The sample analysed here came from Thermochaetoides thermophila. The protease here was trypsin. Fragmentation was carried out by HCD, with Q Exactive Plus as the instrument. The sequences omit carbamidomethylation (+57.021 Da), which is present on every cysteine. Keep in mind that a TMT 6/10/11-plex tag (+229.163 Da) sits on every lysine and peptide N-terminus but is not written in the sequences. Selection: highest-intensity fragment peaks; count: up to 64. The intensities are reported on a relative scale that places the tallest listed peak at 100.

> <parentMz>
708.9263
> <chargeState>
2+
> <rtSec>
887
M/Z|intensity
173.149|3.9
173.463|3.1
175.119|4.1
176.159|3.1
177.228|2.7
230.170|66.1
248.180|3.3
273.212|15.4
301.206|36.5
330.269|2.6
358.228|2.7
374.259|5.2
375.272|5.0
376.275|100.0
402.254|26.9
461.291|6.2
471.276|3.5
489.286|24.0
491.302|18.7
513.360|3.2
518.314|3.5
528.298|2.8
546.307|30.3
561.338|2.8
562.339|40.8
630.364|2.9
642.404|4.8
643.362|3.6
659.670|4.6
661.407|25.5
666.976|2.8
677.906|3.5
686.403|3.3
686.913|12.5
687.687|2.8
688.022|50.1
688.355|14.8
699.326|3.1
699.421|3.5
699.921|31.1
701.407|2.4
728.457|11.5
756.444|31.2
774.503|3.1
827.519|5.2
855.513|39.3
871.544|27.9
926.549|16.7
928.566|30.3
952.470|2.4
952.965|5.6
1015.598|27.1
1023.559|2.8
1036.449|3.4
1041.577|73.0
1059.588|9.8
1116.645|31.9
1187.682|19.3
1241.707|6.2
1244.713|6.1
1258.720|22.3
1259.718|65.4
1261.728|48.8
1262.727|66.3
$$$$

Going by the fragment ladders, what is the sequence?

The uncharged mass of the precursor at m/z 708.9263 (2+) is 1415.838 Da.

Series: y; read from: C-terminus; start: water plus a proton (19.018):
y1 376.275: +357.257 = K(+229.16)
y2 491.302: +115.027 = D
y3 562.339: +71.037 = A
y4 661.407: +99.068 = V
y6 871.544: +210.137 = tentatively L/I + P, order unknown
y7 928.566: +57.022 = G
y8 1015.598: +87.032 = S
y9 1116.645: +101.047 = T
From the end of the y ladder to the whole peptide (MH+): 300.20 = A with the terminal +229.16

Beginning at a proton (1.007), read the b ions from the N-terminus:
b1 301.206: +300.199 = A with the terminal +229.16
b2 402.254: +101.048 = T
b3 489.286: +87.032 = S
b4 546.307: +57.021 = G
b5 643.362: +97.055 = P
b6 756.444: +113.082 = L/I
b7 855.513: +99.069 = V
b8 926.549: +71.036 = A
b9 1041.577: +115.028 = D
From the final b ion to the whole peptide (MH+ minus water): 357.26 = K(+229.16)

We match the spectrum to ATSGPIVADK, calculated mass 1415.839 Da. Telling L from I takes more than these masses.

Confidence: confident, 99%
Peak identities:
376.275  y1
491.302  y2
562.339  y3
661.407  y4
871.544  y6
928.566  y7
1015.598  y8
1116.645  y9
301.206  b1
402.254  b2
489.286  b3
546.307  b4
643.362  b5
756.444  b6
855.513  b7
926.549  b8
1041.577  b9
471.276  b3-H2O
528.298  b4-H2O
1023.559  b9-H2O
273.212  a1
374.259  a2
461.291  a3
518.314  a4
827.519  a7
699.921  precursor-H2O^2+
230.170  intact tag